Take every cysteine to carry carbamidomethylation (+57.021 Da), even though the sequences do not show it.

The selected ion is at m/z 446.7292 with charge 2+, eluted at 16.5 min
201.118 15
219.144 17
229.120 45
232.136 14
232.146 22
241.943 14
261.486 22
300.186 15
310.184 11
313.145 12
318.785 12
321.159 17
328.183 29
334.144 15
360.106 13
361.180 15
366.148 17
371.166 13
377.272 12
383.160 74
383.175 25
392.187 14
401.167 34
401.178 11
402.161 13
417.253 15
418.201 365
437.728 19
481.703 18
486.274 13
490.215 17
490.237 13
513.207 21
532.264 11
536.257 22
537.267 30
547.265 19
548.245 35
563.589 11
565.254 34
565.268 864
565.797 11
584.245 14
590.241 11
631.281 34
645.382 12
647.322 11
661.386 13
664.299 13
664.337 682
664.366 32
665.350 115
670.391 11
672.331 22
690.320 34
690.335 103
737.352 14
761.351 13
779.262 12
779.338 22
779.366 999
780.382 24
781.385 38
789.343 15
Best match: IDVFGEGR
Match confidence: 99%
PTMs: none
Theoretical neutral mass: 891.4450 Da
Error: -1.3 ppm
Cleavages seen: 6 of 7
Peptide ends: one end was not made by the enzyme
Residues whose order the peaks leave open: G7-R8
Marked peaks:
201.118 15 none
219.144 17 none
229.120 45 none
232.136 14 y2
232.146 22 none
241.943 14 none
261.486 22 none
300.186 15 a3
310.184 11 none
313.145 12 none
318.785 12 none
321.159 17 none
328.183 29 b3
334.144 15 none
360.106 13 none
361.180 15 y3
366.148 17 none
371.166 13 none
377.272 12 none
383.160 74 none
383.175 25 none
392.187 14 none
401.167 34 none
401.178 11 y4-NH3
402.161 13 none
417.253 15 none
418.201 365 y4
437.728 19 none
481.703 18 none
486.274 13 none
490.215 17 none
490.237 13 none
513.207 21 none
532.264 11 none
536.257 22 none
537.267 30 none
547.265 19 none
548.245 35 y5-NH3
563.589 11 none
565.254 34 none
565.268 864 y5
565.797 11 none
584.245 14 none
590.241 11 none
631.281 34 none
645.382 12 none
647.322 11 none
661.386 13 none
664.299 13 none
664.337 682 y6
664.366 32 none
665.350 115 none
670.391 11 none
672.331 22 none
690.320 34 none
690.335 103 none
737.352 14 none
761.351 13 y7-H2O
779.262 12 none
779.338 22 none
779.366 999 y7
780.382 24 none
781.385 38 none
789.343 15 none

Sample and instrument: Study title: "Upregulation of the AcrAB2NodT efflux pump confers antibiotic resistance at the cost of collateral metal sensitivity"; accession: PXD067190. Taxonomy: Caulobacter vibrioides. Experimental condition: material: whole cells (total protein fraction). Digested with trypsin. Data were collected on timsTOF Pro.